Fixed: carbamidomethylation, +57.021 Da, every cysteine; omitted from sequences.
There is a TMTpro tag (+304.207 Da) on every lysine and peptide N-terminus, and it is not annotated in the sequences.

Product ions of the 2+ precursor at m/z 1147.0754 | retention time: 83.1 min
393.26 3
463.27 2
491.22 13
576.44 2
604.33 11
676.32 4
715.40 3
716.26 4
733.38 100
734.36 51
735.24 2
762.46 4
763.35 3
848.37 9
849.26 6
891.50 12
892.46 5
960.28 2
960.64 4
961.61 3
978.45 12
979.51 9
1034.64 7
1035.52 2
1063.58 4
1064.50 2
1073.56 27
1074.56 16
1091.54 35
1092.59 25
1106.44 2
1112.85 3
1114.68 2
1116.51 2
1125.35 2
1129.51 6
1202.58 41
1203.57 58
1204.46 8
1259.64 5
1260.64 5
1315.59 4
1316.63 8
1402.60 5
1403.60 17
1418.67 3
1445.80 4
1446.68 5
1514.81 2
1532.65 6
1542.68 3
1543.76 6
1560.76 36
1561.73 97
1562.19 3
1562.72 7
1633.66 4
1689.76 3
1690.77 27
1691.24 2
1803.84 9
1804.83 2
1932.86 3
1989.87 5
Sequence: GEIGTESLPAWDGPGEAFR
Probability: 99%
PTMs: only the fixed ones
Monoisotopic mass: 2292.1347 Da
Precursor error: +0.7 ppm
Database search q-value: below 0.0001
Protein: Oxidoreductase (KY5_0336, A0A291Q1J1)
Location: 238-256
Organism: Streptomyces formicae
Order not shown by the fragments: G1-E2, G4-T5, P9-A10, P14-E16, A17-R19
Peak assignments:
733.38 y7
734.36 y7 13C
1202.58 y11
1560.76 b12
1091.54 b8
1073.56 b8-H2O
1092.59 b8 13C
1074.56 b8-H2O 13C
491.22 b2
891.50 b6
978.45 b7
604.33 b3
979.51 b7 13C
848.37 y8
1543.76 b12-NH3
849.26 y8 13C
1402.60 y13
1259.64 b10
1260.64 b10 13C
892.46 b6 13C
1446.68 b11 13C
1445.80 b11
1063.58 a8
762.46 b5
716.26 y7-NH3
676.32 y6
1315.59 y12
1689.76 y16
715.40 y7-H2O
393.26 y3
1542.68 b12-H2O
576.44 a3
1514.81 y14-NH3
463.27 a2

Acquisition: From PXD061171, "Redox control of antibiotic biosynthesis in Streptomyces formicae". Species sampled: Streptomyces formicae. The sample: material: whole-cell biomass; medium: SFM agar; time: 5 days growth. Protein cleavage by trypsin. Recorded with CID fragmentation (instrument: Orbitrap Eclipse). MS2 resolution: low (0.5 m/z tolerance).